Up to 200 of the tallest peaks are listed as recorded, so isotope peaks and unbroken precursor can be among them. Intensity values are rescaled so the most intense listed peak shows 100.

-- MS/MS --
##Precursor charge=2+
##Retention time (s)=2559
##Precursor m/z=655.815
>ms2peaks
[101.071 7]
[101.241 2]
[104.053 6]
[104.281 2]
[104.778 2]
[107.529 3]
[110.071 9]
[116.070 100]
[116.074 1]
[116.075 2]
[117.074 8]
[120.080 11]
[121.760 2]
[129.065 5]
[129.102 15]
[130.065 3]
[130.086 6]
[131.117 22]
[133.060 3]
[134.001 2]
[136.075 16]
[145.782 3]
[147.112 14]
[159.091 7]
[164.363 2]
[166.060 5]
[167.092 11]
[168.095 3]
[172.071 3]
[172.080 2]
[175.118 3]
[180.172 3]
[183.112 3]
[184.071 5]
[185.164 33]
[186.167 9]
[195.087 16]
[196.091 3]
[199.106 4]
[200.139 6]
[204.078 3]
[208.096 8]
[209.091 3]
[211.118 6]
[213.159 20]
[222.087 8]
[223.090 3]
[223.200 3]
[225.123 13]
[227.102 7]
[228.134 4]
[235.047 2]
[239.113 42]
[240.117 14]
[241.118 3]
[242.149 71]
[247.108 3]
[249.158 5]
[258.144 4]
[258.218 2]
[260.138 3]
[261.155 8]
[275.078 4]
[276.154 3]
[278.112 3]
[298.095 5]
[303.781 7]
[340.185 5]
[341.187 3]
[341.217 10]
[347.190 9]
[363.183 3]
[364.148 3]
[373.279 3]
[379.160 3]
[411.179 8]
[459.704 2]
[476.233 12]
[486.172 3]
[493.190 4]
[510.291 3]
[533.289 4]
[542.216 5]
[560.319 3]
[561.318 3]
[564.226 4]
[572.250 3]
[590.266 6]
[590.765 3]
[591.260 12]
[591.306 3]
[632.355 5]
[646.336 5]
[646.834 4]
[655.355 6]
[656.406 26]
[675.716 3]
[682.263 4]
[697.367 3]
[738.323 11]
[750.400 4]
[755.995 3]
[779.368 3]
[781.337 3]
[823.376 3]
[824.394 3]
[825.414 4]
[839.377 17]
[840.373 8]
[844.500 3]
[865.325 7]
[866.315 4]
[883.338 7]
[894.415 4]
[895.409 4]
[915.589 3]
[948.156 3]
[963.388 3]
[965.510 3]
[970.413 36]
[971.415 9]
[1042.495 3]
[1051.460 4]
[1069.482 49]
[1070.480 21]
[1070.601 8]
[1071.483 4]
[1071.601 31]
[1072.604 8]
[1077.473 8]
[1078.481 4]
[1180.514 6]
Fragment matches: 147.11 [y1] | 276.15 [y2] | 347.19 [y3] | 476.23 [y4] | 591.26 [y5] | 738.32 [y6] | 839.38 [y7] | 970.41 [y8] | 1069.48 [y9] | 242.15 [b2] | 341.22 [b3] | 129.10 [y1-H2O] | 130.09 [y1-NH3] | 258.14 [y2-H2O] | 1180.51 [y10-NH3] | 590.27 [y10-H2O++] | 225.12 [b2-NH3] | 364.15 [int(TFD)] | 493.19 [int(TFDE)] | 101.07 [immonium Q] | 104.05 [immonium M] | 120.08 [immonium F] | 590.77 [y10-H2O++ 13C] | 840.37 [y7 13C] | 971.42 [y8 13C] | 1070.48 [y9 13C] | 1071.48 [y9 13C2]
Suggested sequence: IQVMTFDEAEK
Chance of being right: 99%
Chemical formula: C57H91N13O20S
Calculated monoisotopic mass: 1309.6224 Da
Cleavages seen: 9 of 10
Protein match: Catalase (LOC116300772, A0A6P8IFP3)
Position in protein: 278-288
Measured neutral mass: 1309.615 Da
Cleavage: one end was not made by the enzyme
Order taken from the database: I1-Q2

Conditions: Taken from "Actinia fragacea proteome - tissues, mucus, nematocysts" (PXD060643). This one is from Actinia fragacea. Enzyme: trypsin. Setup: Q Exactive HF, HCD.